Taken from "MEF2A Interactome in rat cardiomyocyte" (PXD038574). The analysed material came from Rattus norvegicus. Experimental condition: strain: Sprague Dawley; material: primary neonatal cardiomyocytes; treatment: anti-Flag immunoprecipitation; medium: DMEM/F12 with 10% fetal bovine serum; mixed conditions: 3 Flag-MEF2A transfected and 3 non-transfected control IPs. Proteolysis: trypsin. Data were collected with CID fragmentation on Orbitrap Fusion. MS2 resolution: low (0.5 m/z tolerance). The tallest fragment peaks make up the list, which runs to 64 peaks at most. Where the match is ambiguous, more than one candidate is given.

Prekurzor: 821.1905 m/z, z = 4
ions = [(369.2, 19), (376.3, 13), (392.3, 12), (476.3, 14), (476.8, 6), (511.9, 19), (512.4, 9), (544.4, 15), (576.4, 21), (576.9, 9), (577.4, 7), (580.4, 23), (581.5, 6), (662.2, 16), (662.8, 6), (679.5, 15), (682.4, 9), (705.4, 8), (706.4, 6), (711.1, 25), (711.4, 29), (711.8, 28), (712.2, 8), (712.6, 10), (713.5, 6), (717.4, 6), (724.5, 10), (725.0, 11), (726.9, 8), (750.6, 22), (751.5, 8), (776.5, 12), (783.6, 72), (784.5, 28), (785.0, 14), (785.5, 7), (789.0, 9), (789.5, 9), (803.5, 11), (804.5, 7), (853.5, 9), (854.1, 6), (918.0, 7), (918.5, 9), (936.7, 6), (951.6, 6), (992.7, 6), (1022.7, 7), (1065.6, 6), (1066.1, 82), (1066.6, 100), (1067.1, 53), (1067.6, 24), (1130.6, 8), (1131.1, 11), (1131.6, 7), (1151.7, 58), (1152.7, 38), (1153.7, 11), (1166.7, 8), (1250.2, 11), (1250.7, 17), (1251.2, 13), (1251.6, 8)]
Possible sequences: {"(itraq8)-APAPAAPAAEPQAEAPVASSEQSVAVK(itraq8)E": "90%"}
Modified residues: an iTRAQ 8-plex tag on the N-terminus and an iTRAQ 8-plex tag on K27
Molecular formula: C129[13C]14H233N37[15N]2O48
Matched intensity: 41%
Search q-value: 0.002
From protein: Brain acid soluble protein 1 (Basp1, Q05175)
Position in protein: 193-220
Protein's organism: Rattus norvegicus
Neutral mass: 3280.733 Da
Fragment assignments: y2 580.4 | y3 679.5 | y4 750.6 | y6 936.7 | y14++ 853.5 | y15++ 918.0 | y18++ 1066.1 | y19++ 1130.6 | y22++ 1250.2 | b1 376.3 | b3 544.4 | b6 783.6 | b8 951.6 | b9 1022.7 | b10 1151.7 | b14++ 789.0 | b19-H2O++ 992.7 | y2 M+1 581.5 | y4 M+1 751.5 | b6 M+1 784.5 | b10 M+1 1152.7